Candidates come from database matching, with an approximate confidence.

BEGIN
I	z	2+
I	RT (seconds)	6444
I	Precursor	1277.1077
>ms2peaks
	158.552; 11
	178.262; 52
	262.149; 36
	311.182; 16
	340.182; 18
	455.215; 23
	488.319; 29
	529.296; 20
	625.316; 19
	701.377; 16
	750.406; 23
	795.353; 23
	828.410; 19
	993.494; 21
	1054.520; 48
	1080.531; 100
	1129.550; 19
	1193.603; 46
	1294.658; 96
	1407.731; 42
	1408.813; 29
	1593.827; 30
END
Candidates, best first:
* ISQAENSDDWLTISNEFDLISR	90%
Theoretical neutral mass: 2552.2031 Da
Precursor error: -0.9 ppm
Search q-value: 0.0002
Measured neutral mass: 2552.201 Da
Fragment ions: y2+ (262.15); y4+ (488.32); y6+ (750.41); y8+ (993.49); y9+ (1080.53); y10+ (1193.60); y11+ (1294.66); y12+ (1407.73); y13+ (1593.83)

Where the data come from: Sample details: organism: Saccharomyces cerevisiae. The protease here was trypsin. The fragmentation method was HCD.